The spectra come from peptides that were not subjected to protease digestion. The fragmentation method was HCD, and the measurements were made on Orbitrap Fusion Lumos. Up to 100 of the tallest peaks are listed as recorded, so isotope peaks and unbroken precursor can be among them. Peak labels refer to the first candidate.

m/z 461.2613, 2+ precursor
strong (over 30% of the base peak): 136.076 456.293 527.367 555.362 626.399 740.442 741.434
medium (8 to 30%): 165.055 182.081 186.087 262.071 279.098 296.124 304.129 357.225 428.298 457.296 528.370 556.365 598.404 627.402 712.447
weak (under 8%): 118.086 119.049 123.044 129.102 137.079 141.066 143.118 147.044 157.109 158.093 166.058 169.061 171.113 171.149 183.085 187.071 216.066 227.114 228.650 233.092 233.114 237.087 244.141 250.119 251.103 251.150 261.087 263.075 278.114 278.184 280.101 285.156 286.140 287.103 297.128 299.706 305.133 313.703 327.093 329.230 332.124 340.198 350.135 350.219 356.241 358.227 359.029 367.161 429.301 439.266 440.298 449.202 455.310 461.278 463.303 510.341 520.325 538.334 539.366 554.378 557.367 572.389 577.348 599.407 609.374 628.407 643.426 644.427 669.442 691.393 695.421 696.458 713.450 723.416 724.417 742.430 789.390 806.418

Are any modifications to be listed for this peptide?
No, there is none to report.

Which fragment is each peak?
y1 +Y (182.081), y2 +N (296.124), y3 +A (367.161), b2 +RS (244.141), b3 +I (357.225), b4 +V (456.293), b4 2+ (228.650), b5 +V (555.362), b5 2+ (278.184), b6 +A (626.399), b6 2+ (313.703), b7 +N (740.442), y2-H2O (278.114), y2-NH3 (279.098), y3-NH3 (350.135), y4-NH3 (449.202), b2-NH3 (227.114), b3-NH3 (340.198), b4-NH3 (439.266), b5-NH3 (538.334), b6-NH3 (609.374), b7-NH3 (723.416), a3 (329.230), a4 (428.298), a5 (527.367), a6 (598.404), a7 (712.447), internal VA-CO (143.118), internal AN-CO (158.093), internal VA (171.113), internal AN (186.087), internal VAN (285.156), imm(Y) (136.076), imm(Y) M+1 (137.079), y1 M+1 (183.085), y2-NH3 M+1 (280.101), y2 M+1 (297.128), b3 M+1 (358.227), a4 M+1 (429.301), b4 M+1 (457.296), a5 M+1 (528.370), b5 M+1 (556.365), b5 M+2 (557.367), a6 M+1 (599.407), b6 M+1 (627.402), b6 M+2 (628.407), a7 M+1 (713.450), b7-NH3 M+1 (724.417)

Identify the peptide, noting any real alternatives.
RSIVVANY
Estimated confidence: secure
Runners-up: nothing close

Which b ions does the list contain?
b2, b3, b4, b5, b6 and b7.

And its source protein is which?
4-hydroxyphenylpyruvate dioxygenase (HPD, P32754), residues 225 to 232.

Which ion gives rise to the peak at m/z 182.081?
m/z 182.081 is labelled y1, which refers to the last residue (Y), charge 1+.

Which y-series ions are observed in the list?
y1, y2 and y3.